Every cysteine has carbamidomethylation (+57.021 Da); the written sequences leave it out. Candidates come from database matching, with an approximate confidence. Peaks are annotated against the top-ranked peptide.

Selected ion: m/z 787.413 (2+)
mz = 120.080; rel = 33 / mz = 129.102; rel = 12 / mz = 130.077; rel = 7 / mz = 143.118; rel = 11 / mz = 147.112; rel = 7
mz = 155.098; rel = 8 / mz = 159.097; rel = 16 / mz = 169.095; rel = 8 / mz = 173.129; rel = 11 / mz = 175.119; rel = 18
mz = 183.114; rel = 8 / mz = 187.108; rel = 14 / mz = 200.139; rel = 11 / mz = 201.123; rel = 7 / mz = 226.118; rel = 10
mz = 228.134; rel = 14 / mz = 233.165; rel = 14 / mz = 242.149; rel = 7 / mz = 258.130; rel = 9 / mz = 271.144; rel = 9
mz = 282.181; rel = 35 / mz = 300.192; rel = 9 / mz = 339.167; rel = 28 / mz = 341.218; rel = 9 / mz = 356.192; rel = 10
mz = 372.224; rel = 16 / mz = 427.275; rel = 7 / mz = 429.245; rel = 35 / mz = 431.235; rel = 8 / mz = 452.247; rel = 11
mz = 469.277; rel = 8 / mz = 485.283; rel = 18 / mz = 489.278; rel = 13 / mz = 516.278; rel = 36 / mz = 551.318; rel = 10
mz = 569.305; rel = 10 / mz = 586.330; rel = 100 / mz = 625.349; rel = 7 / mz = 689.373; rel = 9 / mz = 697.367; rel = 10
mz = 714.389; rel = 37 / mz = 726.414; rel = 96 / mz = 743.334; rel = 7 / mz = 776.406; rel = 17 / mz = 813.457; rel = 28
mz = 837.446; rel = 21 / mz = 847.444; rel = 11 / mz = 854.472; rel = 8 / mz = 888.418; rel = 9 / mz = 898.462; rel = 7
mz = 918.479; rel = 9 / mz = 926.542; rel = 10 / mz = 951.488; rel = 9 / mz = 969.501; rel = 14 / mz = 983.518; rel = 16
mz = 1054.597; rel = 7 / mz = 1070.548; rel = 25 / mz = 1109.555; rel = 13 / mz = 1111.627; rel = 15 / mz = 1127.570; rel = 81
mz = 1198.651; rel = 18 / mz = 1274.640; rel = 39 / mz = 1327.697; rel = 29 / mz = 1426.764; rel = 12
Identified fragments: imm. F = 120.080, y1-H2O = 129.102, y1 = 147.112, b2-H2O = 169.095, int(SL-CO) = 173.129, int(SL-H2O) = 183.114, b2 = 187.108, int(SL) = 201.123, int(QP) = 226.118, b3-H2O = 282.181, b3 = 300.192, y3 = 372.224, y4 = 429.245, int(PLSGP) = 452.247, y5 = 516.278, y7 = 726.414, y8-NH3 = 837.446, y8 = 854.472, y9 = 983.518, y10 = 1070.548, y11-H2O = 1109.555, y11 = 1127.570, y12 = 1274.640
Best hit: VSLFGSEQPLSGPQK (99%)
Mods: none; Formula: C70H112N18O23; Theoretical neutral mass: 1572.8148 Da; Explained intensity: 47%; Bonds covered: 11 of 14; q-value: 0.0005; Protein: Uncharacterized protein (LOC112291350, A0A2K1JH71); Protein positions: 74-88; Measured neutral mass: 1572.811 Da

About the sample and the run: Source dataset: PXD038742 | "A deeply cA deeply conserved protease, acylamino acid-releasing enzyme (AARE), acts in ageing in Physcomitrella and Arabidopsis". The sample: organism: Physcomitrella patens. Enzyme used for proteolysis: trypsin. These spectra were measured on Q Exactive.